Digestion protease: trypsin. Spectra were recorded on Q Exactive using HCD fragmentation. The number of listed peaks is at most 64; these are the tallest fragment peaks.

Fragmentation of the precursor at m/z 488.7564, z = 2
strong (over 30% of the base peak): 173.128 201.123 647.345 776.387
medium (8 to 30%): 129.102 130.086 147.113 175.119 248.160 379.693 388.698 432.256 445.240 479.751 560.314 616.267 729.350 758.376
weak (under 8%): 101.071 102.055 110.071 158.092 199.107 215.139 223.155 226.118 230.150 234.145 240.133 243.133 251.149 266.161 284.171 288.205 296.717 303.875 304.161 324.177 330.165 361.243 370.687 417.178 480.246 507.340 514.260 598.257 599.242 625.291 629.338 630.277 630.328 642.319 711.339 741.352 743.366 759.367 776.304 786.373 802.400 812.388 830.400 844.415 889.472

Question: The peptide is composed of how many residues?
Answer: Residues: 8.

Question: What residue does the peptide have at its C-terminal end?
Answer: R = arginine.

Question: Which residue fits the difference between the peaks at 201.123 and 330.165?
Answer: Gap 129.042: glutamate (E), residue mass 129.043.

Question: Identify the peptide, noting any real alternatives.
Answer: SLESQKER
Match confidence: firm
Other contenders: -

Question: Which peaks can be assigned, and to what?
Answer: 173.128 [a2], 776.387 [y6], 647.345 [y5], 201.123 [b2], 379.693 [y6-H2O++], 175.119 [y1], 758.376 [y6-H2O], 388.698 [y6++], 432.256 [y3], 445.240 [y7++], 560.314 [y4], 479.751 [p-H2O++], 480.246 [p-NH3++], 324.177 [y5++], 759.367 [y6-NH3], 304.161 [y2], 330.165 [b3], 102.055 [E immonium], 215.139 [internal LE-CO], 802.400 [b7], 158.092 [y1-NH3], 243.133 [internal LE], 101.071 [Q immonium], 889.472 [y7], 629.338 [y5-H2O]

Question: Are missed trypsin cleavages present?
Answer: missed=1; after K6.

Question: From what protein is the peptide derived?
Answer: Leucine carboxyl methyltransferase 1 (LCMT1, Q9UIC8), residues 260 to 267.

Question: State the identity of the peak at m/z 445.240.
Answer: Ion y7++ is the peak at m/z 445.240: the last 7 residues (LESQKER), charge 2+.

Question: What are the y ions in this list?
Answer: y1, y2, y3, y4, y5, y6 and y7.